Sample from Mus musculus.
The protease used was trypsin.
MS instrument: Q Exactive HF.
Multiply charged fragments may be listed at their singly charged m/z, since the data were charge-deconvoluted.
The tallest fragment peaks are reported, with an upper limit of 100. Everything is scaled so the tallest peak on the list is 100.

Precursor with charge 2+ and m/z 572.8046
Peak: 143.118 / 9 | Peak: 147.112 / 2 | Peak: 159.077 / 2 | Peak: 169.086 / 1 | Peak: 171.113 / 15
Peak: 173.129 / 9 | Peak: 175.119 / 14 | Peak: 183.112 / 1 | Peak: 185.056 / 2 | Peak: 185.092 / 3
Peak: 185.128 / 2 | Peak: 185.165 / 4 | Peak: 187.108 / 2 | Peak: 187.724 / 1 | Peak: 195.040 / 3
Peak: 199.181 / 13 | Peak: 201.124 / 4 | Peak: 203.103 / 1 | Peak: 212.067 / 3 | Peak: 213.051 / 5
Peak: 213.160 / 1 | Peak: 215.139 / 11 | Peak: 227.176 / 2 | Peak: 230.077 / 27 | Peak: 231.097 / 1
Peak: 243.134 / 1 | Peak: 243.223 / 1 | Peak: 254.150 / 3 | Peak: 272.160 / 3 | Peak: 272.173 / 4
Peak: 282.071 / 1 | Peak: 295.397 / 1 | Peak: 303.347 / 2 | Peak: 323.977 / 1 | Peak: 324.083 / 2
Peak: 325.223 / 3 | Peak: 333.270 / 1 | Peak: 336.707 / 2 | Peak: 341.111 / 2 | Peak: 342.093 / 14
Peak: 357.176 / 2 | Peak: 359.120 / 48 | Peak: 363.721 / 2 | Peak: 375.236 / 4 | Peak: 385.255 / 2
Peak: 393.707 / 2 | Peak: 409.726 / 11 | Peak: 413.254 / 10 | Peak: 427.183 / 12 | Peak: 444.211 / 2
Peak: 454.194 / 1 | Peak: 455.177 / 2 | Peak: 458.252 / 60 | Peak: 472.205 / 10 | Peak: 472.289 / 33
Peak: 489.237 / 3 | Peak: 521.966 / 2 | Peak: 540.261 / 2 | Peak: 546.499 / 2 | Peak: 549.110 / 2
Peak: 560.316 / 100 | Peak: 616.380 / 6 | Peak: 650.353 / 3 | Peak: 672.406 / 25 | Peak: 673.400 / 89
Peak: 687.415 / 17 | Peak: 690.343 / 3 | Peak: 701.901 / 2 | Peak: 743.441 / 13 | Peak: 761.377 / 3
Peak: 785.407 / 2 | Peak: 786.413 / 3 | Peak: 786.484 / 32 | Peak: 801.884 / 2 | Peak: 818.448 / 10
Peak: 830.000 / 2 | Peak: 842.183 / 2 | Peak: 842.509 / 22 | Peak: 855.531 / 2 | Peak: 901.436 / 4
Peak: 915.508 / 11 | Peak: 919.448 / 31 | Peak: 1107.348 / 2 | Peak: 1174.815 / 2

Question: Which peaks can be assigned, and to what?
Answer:
IG-CO internal	143.118
IG internal	171.113
TV-CO internal	173.129
y1	175.119
TV-H2O internal	183.112
LI-CO internal	199.181
TV internal	201.124
b2-H2O	212.067
b2-NH3	213.051
EL-CO internal	215.139
LI internal	227.176
b2	230.077
EL internal	243.134
b3-H2O	341.111
b3-NH3	342.093
NEL internal	357.176
b3	359.120
y3	375.236
a4	444.211
b4-H2O	454.194
b4-NH3	455.177
b4	472.205
y5	560.316
y6	673.400
y7	786.484

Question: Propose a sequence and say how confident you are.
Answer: DNELIGQTVR
P(correct): 90%
Alternative assignments: none close